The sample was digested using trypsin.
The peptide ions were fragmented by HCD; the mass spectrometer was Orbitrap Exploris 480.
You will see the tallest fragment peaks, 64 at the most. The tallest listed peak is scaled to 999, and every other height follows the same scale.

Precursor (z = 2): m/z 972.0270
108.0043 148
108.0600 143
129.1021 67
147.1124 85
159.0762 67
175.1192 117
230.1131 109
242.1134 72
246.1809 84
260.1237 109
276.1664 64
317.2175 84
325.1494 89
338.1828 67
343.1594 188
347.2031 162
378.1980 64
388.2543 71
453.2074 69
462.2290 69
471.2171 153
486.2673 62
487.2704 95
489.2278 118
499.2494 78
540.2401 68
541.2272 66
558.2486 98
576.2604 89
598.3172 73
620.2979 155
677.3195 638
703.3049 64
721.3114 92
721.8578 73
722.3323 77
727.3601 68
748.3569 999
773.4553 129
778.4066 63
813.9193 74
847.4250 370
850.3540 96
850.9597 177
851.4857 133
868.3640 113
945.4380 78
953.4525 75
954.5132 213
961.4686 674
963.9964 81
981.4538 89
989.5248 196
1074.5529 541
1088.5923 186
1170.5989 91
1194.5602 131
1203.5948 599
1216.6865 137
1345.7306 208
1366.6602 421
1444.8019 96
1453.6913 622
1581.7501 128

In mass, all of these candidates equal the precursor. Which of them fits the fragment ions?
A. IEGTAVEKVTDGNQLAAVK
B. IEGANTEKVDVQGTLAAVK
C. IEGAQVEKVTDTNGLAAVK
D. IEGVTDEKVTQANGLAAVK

C

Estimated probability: 99%
Peak assignments: {"129.1021": "y1-H2O", "147.1124": "y1", "246.1809": "y2", "317.2175": "y3", "388.2543": "y4", "499.2494": "b5", "598.3172": "b6", "721.8578": "b14(2+)", "727.3601": "b7", "773.4553": "y8", "778.4066": "b15(2+)", "813.9193": "b16(2+)", "850.9597": "y17(2+)", "989.5248": "y10", "1088.5923": "y11", "1170.5989": "b11", "1216.6865": "y12", "1345.7306": "y13", "1444.8019": "y14"}
Further peaks fit a co-eluting peptide: TGTTQSYELNVAGGTDATR (2+), giving b2 159.0762, y1 175.1192, b3 260.1237, y2 276.1664, y3 347.2031, y4 462.2290, b5 489.2278, b6 576.2604, y6 620.2979, y7 677.3195, y8 748.3569, y9 847.4250, b8 868.3640, y10 961.4686, b9 981.4538, y11 1074.5529, b11 1194.5602, y12 1203.5948, y13 1366.6602, y14 1453.6913, y15 1581.7501